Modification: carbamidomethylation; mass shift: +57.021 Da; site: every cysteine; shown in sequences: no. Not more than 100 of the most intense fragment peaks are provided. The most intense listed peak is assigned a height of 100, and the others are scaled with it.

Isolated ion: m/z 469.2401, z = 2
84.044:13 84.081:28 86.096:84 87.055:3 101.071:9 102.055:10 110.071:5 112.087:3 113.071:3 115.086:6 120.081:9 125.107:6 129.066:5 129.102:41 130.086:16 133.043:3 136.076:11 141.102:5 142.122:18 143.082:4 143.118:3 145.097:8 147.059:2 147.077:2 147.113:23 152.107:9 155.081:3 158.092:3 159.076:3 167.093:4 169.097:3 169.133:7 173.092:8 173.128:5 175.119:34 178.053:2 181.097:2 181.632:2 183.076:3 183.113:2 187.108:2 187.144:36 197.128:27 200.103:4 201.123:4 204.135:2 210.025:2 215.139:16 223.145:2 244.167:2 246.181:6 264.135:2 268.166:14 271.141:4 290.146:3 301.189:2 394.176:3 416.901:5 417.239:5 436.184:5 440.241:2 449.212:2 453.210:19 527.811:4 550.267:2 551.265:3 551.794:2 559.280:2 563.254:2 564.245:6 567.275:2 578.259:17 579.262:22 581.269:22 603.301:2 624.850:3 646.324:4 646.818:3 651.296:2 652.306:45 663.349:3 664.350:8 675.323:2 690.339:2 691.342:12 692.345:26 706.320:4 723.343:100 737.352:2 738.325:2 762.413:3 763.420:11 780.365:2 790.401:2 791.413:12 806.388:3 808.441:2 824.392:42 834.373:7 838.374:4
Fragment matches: y1 +R 175.12; y2 +D 290.15; y3 +Y 453.21; y4 +Q 581.27; y5 +A 652.31; y6 +A 723.34; y7 +T 824.39; b2 +LT 215.14; y1-NH3 158.09; y3-NH3 436.18; y4-H2O 563.25; y4-NH3 564.25; y6-NH3 706.32; y7-H2O 806.39; b2-H2O 197.13; b3-H2O 268.17; a2 187.14; internal-AA-CO 115.09; internal-AA 143.08; internal-TA-CO 145.10; internal-TA-H2O 155.08; internal-TA 173.09; internal-AQ 200.10; internal-AAQ 271.14; immonium Q-NH3 84.04; immonium L/I 86.10; immonium Q 101.07; immonium R-NH3 112.09; immonium Y 136.08
Suggested sequence: LTAAQYDR 99%
PTMs: none
Formula: C40H64N12O14
Monoisotopic mass: 936.4665 Da
Explained intensity: 55%
Backbone bonds with an ion: 7 of 7
Protein match: Periplakin (Ppl, Q9R269)
Position in protein: 1729-1736
Taxon: Mus musculus
Precursor neutral mass: 936.466 Da

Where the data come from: Sample origin: Mus musculus. Conditions of this sample: material: keratinocytes; genotype: Cre-inducible TurboID-MAP3K1 transgenic. The digestion used trypsin. Mass spectrometer: Orbitrap Eclipse. Fragmentation method: HCD.